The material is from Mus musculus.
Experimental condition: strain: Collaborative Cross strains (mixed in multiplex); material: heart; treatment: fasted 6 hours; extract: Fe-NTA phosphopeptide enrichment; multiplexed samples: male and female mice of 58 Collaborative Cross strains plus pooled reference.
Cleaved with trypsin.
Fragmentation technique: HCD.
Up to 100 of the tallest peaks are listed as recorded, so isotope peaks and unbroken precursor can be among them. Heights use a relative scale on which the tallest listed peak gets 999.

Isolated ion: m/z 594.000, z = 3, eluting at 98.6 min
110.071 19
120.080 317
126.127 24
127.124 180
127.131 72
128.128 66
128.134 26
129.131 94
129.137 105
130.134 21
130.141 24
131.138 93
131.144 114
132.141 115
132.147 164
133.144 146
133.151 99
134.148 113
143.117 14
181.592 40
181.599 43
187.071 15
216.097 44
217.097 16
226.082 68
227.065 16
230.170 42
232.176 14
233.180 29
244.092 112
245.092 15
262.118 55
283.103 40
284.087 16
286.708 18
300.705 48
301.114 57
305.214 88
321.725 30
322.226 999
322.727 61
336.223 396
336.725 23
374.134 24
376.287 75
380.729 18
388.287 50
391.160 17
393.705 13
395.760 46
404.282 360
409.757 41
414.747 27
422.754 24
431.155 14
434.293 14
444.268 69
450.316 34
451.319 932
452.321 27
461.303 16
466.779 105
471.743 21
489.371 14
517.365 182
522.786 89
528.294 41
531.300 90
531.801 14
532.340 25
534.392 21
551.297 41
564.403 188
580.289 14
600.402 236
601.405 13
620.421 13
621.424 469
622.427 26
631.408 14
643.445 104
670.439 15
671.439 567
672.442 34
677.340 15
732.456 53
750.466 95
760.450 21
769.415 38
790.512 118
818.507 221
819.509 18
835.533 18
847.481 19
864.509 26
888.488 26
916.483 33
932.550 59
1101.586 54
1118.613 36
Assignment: [TMTpro]-VIT[Phospho]AFNEGLK[TMTpro]
Match confidence: 0.99
Mods: a TMTpro tag on the N-terminus, phosphorylation on T3 and a TMTpro tag on K10
Calculated mass: 1778.9829 Da
Intensity explained: 66%
Cleavages seen: 8 of 9
Measured neutral mass: 1778.978 Da
Order taken from the database: T3-A4
Ions assigned:
  120.080 imm(F)
  126.127 reporter
  127.124 reporter
  127.131 reporter
  128.128 reporter
  128.134 reporter
  129.131 reporter
  129.137 reporter
  130.134 reporter
  130.141 reporter
  131.138 reporter
  131.144 reporter
  132.141 reporter
  132.147 reporter
  133.144 reporter
  133.151 reporter
  134.148 reporter
  187.071 EG internal
  216.097 NE-CO internal
  226.082 NE-H2O internal
  244.092 NE internal
  262.118 FN internal
  283.103 NEG-H2O internal
  301.114 NEG internal
  305.214 intact tag
  376.287 a1
  391.160 FNE internal
  404.282 b1
  434.293 y1-NH3
  451.319 y1
  452.321 y1 M+1
  489.371 a2
  517.365 b2
  564.403 y2
  600.402 b3-H3PO4
  601.405 b3-H3PO4 M+1
  621.424 y3
  622.427 y3 M+1
  671.439 b4-H3PO4
  672.442 b4-H3PO4 M+1
  732.456 y4-H2O
  750.466 y4
  769.415 b4
  818.507 b5-H3PO4
  819.509 b5-H3PO4 M+1
  847.481 y5-NH3
  864.509 y5
  888.488 a5
  916.483 b5
  932.550 b6-H3PO4
  1118.613 b8-H3PO4